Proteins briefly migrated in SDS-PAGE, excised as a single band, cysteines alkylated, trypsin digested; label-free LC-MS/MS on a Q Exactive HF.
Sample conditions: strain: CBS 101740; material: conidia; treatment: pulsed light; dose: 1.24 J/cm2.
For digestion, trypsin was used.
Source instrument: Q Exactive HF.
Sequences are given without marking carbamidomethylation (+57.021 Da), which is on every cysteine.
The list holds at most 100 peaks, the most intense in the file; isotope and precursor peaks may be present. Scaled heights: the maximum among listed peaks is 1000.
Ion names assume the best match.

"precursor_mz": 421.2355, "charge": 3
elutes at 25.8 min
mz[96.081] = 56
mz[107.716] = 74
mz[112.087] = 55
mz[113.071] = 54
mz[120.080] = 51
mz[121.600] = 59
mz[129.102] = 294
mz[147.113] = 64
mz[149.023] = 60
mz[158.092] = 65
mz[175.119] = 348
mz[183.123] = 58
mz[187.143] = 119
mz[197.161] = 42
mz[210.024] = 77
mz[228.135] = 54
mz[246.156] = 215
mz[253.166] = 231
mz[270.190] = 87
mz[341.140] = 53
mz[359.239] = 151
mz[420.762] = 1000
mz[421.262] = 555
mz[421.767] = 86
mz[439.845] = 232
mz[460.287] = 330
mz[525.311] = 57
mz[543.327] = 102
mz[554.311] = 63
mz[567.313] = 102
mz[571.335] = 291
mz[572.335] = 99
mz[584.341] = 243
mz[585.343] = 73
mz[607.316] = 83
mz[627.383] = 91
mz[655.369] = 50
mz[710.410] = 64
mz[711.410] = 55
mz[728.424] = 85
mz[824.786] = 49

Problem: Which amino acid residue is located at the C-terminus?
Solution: It is arginine (R).

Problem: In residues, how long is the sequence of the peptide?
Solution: Number of residues: 11.

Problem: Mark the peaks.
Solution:
- 175.12: y1
- 460.29: y4
- 584.34: b5
- 246.16: y2
- 359.24: y3
- 543.33: y5-CH4SO
- 627.38: a6
- 607.32: y5
- 585.34: b5 M+1
- 158.09: y1-NH3
- 112.09: Imm-R-NH3
- 655.37: b6

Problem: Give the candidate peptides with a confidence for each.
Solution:
#1 KLLNDAM[+15.9949]TLAR: confident

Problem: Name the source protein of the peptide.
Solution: Uncharacterized protein (ASPBRDRAFT_119451, A0A1L9USW0), residues 147 to 157.

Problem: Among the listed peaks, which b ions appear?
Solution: b5 and b6.

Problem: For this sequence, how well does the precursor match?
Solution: The error is -1.1 ppm, given a calculated m/z of 421.2359.